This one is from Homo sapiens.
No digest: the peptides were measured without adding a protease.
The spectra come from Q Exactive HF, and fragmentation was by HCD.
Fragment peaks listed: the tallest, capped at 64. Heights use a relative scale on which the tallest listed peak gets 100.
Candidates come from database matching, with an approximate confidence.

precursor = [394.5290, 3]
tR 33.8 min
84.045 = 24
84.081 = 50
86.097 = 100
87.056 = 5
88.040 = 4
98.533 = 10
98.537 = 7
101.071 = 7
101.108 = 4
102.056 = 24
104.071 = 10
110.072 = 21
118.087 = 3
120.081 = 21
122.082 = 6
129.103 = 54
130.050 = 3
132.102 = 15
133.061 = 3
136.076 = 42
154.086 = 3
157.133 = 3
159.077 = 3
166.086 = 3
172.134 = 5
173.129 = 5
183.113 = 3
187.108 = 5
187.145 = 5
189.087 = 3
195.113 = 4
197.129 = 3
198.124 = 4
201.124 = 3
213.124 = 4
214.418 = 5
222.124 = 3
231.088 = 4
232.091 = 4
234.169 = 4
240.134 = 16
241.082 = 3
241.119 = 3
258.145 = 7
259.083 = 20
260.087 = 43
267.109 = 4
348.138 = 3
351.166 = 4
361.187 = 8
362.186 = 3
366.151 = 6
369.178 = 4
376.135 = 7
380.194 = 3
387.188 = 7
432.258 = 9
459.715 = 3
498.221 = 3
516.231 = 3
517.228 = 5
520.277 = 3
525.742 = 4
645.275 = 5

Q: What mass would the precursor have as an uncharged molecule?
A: It is 1180.565 Da, since (m/z − 1.00728) × 3 gives that value.

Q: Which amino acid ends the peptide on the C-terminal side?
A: Leucine or isoleucine (L/I).

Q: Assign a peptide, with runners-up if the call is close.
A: {"KEEEEKYNL": "secure, 99%"}

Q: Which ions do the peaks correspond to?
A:
mz,ion
86.097,immonium L/I
84.081,immonium K-NH3
136.076,immonium Y
84.045,immonium E-H2O
102.056,immonium E
240.134,b2-H2O
132.102,y1
258.145,b2
387.188,b3
645.275,b5
87.056,immonium N
517.228,b8-NH3(2+)
525.742,b8(2+)
101.108,a1
369.178,b3-H2O
520.277,y4-NH3
459.715,b7-H2O(2+)
516.231,b4
241.119,b2-NH3
498.221,b4-H2O

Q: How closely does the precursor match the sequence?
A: The deviation from the calculated m/z of 394.5277 is +3.4 ppm.

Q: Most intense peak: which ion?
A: The ion at m/z 86.097 is immonium L/I, corresponding to the immonium ion of leucine or isoleucine.

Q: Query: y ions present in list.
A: y1.